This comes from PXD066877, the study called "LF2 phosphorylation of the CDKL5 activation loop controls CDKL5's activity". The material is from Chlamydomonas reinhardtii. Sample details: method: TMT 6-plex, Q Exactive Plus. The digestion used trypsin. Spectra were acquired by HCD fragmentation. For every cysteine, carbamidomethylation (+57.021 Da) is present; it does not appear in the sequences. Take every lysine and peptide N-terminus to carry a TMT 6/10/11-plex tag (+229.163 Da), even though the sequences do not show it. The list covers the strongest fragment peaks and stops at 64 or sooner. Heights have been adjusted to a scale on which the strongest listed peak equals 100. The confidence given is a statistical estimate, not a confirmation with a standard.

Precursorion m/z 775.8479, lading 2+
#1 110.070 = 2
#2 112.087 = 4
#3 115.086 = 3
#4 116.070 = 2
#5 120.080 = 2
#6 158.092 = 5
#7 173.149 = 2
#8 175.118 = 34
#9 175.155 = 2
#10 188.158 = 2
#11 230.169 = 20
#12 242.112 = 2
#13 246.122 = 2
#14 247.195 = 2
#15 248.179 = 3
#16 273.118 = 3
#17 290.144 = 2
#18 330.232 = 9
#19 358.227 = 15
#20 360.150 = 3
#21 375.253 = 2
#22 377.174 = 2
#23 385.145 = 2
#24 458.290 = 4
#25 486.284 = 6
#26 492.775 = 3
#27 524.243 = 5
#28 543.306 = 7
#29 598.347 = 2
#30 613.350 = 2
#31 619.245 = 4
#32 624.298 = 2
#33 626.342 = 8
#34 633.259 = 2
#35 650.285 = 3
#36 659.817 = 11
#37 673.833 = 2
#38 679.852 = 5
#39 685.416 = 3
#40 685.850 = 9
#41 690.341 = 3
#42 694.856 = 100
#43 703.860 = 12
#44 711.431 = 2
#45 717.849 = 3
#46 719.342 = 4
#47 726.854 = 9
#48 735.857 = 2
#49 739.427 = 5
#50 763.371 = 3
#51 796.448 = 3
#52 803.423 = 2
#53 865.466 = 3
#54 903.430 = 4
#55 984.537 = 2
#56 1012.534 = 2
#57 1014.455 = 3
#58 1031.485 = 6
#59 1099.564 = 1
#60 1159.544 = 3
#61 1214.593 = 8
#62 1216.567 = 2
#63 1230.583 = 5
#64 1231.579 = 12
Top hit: QQGM[+15.9949]LGS[+79.9663]FSDR
Confidence in the match: very strong, 99%
Competing matches: none
Elemental formula: C58[13C]4H101N17[15N]O24PS
Theoretical neutral mass: 1549.6799 Da
Precursor mass error: +0.9 ppm
Share of listed intensity explained: 39%
Backbone bonds with an ion: 9 of 10
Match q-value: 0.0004
Protein: Tektin (CHLREDRAFT_24358, A8J8F6)
Organism: Chlamydomonas reinhardtii
Neutral mass: 1549.681 Da
Residues the ladder does not order: G6-S7
Explained peaks:
175.118,y(1)
290.144,y(2)
377.174,y(3)
524.243,y(4)
358.227,b(1)
486.284,b(2)
543.306,b(3)
690.341,b(4)
803.423,b(5)
158.092,y(1)-NH3
273.118,y(2)-NH3
360.150,y(3)-NH3
650.285,y(6)-H3PO4
763.371,y(7)-H3PO4
626.342,b(4)-CH4SO
739.427,b(5)-CH4SO
796.448,b(6)-CH4SO
330.232,a(1)
458.290,a(2)
726.854,prec-H3PO4++
112.087,immonium R-NH3
120.080,immonium F
230.169,tag ion